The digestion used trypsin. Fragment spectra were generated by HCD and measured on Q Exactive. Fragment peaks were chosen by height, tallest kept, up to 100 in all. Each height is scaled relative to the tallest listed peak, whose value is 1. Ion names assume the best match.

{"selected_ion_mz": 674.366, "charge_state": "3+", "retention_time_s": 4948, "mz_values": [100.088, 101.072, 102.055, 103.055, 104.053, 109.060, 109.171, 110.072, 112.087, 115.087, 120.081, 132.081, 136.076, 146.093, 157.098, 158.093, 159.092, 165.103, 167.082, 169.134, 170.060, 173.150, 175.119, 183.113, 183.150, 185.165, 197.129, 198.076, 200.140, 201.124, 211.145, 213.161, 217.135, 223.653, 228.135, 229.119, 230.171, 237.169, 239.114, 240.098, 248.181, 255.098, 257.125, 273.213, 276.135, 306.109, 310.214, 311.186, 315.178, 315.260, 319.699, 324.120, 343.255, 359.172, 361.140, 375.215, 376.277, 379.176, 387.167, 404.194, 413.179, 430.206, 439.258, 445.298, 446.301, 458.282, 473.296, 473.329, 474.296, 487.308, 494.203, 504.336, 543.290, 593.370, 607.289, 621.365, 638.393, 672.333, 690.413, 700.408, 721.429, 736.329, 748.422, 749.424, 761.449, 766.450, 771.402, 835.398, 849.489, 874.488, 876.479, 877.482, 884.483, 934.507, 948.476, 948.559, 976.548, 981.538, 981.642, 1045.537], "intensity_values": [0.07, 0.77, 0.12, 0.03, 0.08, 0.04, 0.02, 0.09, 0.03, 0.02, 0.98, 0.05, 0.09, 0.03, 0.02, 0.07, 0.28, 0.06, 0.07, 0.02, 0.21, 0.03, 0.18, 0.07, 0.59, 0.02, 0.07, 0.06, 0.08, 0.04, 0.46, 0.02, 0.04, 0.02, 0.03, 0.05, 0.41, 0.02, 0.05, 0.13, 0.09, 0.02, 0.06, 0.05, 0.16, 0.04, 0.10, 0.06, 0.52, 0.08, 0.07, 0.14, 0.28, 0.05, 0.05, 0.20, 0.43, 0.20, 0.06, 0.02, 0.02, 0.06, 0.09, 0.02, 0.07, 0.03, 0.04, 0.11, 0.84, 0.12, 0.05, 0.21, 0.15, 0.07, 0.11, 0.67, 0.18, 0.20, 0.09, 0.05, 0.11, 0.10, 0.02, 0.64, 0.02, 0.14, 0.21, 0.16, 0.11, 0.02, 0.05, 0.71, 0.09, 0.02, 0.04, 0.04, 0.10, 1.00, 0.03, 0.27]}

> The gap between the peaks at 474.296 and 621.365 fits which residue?
Gap: 147.069 | Match: phenylalanine (F) | Residue mass: 147.068

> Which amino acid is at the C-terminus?
Arginine, written R.

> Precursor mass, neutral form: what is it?
First m/z − 1.00728, then × 3: 2020.076 Da.

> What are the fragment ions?
y9-CH4SO = 981.538, imm F = 120.081, b2 = 474.296, imm Q = 101.072, b5 = 877.482, b3 = 621.365, b4 = 749.424, y3-CH4SO = 315.178, intact tag = 230.171, b1 = 343.255, y9 = 1045.537, y7-CH4SO = 771.402, y3 = 379.176, y6-CH4SO = 672.333, y1 = 175.119, y7 = 835.398, y5-CH4SO = 543.290, imm E = 102.055, a5 = 849.489, a4 = 721.429, y5 = 607.289, y6 = 736.329, b6 = 976.548, internal VPL = 310.214, internal PLVE = 439.258, y8-CH4SO = 884.483, a1 = 315.260, imm M = 104.053, a3 = 593.370, y1-NH3 = 158.093, a2 = 446.301, y4-CH4SO = 430.206, y4 = 494.203, y8 = 948.476, a6 = 948.559, imm R-NH3 = 112.087, internal FQQ = 404.194

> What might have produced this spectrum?
(+229.16)-LMFQQVPLVEIDGM(+15.99)R 0.99

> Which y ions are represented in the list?
y1, y3, y4, y5, y6, y7, y8 and y9.

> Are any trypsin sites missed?
None were missed.

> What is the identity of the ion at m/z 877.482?
You are looking at b5 at m/z 877.482, which corresponds to the first 5 residues (LMFQQ), charge 1+.